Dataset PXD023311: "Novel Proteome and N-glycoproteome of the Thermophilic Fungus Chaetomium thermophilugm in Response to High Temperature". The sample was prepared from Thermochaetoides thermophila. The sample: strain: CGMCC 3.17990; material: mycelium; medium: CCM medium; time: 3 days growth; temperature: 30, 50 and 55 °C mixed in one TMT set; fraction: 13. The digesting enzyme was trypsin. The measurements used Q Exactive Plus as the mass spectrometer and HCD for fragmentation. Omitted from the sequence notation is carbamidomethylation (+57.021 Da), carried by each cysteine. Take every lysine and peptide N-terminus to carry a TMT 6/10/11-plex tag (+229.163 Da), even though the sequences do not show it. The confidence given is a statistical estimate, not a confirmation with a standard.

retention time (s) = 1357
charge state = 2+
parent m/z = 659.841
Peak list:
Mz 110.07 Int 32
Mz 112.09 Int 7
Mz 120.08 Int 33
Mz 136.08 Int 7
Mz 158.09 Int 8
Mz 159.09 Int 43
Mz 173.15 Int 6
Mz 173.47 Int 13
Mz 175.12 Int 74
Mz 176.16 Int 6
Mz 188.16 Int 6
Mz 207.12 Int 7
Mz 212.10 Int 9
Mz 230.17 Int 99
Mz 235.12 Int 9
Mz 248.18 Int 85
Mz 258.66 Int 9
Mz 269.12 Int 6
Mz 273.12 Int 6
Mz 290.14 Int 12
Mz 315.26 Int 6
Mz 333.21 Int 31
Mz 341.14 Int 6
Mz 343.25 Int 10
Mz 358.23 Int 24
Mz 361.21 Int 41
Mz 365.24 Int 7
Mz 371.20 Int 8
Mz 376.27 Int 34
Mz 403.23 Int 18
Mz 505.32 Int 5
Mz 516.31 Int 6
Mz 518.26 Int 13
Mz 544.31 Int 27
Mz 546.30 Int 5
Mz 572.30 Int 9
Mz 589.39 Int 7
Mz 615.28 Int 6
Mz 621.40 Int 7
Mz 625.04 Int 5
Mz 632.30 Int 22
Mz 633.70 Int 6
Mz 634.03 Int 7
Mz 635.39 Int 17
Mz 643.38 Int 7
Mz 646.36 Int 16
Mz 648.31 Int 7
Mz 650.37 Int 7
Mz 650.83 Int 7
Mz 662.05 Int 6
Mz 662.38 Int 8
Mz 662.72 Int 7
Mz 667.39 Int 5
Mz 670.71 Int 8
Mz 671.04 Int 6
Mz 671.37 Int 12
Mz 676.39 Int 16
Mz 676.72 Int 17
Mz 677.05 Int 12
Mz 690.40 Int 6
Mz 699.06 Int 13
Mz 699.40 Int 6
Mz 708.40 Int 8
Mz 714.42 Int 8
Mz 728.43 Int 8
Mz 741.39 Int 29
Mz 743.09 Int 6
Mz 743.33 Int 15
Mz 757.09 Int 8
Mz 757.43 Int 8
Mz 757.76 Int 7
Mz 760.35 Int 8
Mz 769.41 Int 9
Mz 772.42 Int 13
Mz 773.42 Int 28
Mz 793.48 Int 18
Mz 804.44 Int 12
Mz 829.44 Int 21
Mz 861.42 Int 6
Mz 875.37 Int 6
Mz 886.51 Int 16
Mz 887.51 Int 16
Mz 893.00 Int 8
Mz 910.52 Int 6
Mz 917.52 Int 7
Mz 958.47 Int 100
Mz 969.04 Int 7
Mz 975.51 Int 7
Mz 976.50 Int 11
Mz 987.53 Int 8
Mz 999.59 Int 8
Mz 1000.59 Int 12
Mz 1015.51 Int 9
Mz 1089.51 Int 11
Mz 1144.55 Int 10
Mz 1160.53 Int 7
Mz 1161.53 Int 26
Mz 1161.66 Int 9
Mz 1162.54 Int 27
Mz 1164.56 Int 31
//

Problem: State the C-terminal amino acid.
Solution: Arginine, i.e. R.

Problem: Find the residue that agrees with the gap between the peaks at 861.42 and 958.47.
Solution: It works out to 97.05, which fits proline (P) (residue mass 97.05).

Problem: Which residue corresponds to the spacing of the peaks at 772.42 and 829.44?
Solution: The gap amounts to 57.02; the matching residue is glycine (G) at residue mass 57.02.

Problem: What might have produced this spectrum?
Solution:
1) MPNVTGWER 0.99

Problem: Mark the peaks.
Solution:
immonium R-NH3	112.09
y1-NH3+	158.09
immonium W	159.09
y1+	175.12
intact tag	230.17
a1+	333.21
b1+	361.21
a3+	544.31
b3+	572.30
a4+	643.38
y5+	648.31
parent-H2O++	650.83
b4+	671.37
b5+	772.42
b6+	829.44
y7+	861.42
y8+	958.47
a7+	987.53
b7+	1015.51
Looks chimeric with: ELATEILPHPPTGVDR, charge 3, m/z 658.70; its peaks: y2+ 290.14, y7+ 741.39, b5+ 773.42, b6+ 886.51, b7+ 999.59